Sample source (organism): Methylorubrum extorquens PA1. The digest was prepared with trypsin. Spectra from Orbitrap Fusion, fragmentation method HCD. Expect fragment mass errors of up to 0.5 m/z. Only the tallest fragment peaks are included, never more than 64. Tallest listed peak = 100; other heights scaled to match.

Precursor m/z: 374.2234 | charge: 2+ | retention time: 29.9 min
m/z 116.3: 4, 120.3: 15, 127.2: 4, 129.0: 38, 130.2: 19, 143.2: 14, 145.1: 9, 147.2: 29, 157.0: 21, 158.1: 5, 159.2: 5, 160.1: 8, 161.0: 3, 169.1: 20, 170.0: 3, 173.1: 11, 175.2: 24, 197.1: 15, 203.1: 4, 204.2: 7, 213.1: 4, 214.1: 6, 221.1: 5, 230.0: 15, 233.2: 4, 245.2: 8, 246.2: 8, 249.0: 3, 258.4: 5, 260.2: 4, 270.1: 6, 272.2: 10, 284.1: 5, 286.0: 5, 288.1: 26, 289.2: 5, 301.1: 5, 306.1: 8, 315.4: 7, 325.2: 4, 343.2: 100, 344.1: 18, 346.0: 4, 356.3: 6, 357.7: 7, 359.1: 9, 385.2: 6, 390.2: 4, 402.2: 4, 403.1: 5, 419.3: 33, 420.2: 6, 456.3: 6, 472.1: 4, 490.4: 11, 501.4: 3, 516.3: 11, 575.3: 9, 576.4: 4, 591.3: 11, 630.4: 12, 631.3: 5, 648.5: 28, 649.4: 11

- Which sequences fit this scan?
  VGTFPVK, 99%

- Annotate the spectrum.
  [(120.3, "imm(F)"), (129.0, "a2+"), (147.2, "y1+"), (157.0, "b2+"), (230.0, "a3+"), (246.2, "y2+"), (343.2, "y3+"), (490.4, "y4+"), (591.3, "y5+"), (630.4, "y6-H2O+"), (648.5, "y6+"), (649.4, "y6+ iso1")]

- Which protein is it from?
  3,4-dihydroxy-2-butanone 4-phosphate synthase (ribAB, A0A2N9APT2), residues 230 to 236; the same sequence is also encoded elsewhere (other genes: 1).

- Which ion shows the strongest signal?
  Peak m/z 343.2 -> y3+: the last 3 residues (PVK), charge 1+.

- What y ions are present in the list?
  y1, y2, y3, y4, y5 and y6.